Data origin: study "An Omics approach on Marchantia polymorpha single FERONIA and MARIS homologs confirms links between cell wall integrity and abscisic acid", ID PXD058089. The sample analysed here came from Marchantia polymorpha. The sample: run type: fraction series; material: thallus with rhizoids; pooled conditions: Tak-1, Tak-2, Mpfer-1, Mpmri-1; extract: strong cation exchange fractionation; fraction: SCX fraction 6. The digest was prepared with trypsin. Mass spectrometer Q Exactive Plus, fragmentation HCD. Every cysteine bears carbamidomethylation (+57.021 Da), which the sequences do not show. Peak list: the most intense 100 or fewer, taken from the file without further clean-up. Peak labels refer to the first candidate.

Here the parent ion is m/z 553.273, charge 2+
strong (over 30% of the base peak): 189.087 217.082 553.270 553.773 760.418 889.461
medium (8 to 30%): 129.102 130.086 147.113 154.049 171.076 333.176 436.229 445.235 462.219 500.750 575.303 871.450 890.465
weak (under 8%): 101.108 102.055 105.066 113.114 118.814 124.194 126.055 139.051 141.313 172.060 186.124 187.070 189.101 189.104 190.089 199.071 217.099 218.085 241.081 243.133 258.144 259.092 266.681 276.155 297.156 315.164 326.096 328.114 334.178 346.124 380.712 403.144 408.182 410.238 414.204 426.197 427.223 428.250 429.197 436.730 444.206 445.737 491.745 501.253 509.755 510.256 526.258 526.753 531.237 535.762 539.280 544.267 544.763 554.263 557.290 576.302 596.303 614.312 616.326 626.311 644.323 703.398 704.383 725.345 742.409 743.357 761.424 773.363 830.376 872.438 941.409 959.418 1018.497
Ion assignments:
* 101.108 = K immonium
* 102.055 = E immonium
* 129.102 = y1-H2O
* 130.086 = y1-NH3
* 147.113 = y1
* 186.124 = internal GK
* 187.070 = internal EG
* 189.087 = a2
* 190.089 = a2 M+1
* 199.071 = b2-H2O
* 217.082 = b2
* 218.085 = b2 M+1
* 241.081 = internal EE-H2O
* 243.133 = internal LE
* 258.144 = y2-H2O
* 259.092 = internal EE
* 276.155 = y2
* 315.164 = y3-H2O
* 328.114 = b3-H2O
* 333.176 = y3
* 334.178 = y3 M+1
* 346.124 = b3
* 380.712 = y7^2
* 403.144 = b4
* 428.250 = internal EGKL
* 429.197 = internal LEGE
* 436.229 = y8-H2O^2
* 436.730 = y8-H2O^2 M+1
* 444.206 = y4-H2O
* 445.235 = y8^2
* 445.737 = y8^2 M+1
* 462.219 = y4
* 500.750 = y9-H2O^2
* 501.253 = y9-H2O^2 M+1
* 509.755 = y9^2
* 510.256 = y9^2 M+1
* 531.237 = b5
* 544.267 = prec-H2O^2
* 544.763 = prec-H2O^2 M+1
* 553.270 = prec^2
* 553.773 = prec^2 M+1
* 557.290 = y5-H2O
* 575.303 = y5
* 576.302 = y5 M+1
* 616.326 = a6
* 626.311 = b6-H2O
* 644.323 = b6
* 703.398 = y6
* 742.409 = y7-H2O
* 760.418 = y7
* 761.424 = y7 M+1
* 773.363 = b7
* 871.450 = y8-H2O
* 872.438 = y8-NH3
* 889.461 = y8
* 890.465 = y8 M+1
* 1018.497 = y9
Proposed sequence: SEEGKLEGEK - very high, 99%
PTMs: none
Formula: C45H76N12O20
Intensity explained: 89%
Cleavages seen: 9 of 9
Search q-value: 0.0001
Protein match: HTH La-type RNA-binding domain-containing protein (AXG93_3932s1120, A0A176VHF9)
Protein positions: 594-603
Organism: Marchantia polymorpha
Neutral mass: 1104.531 Da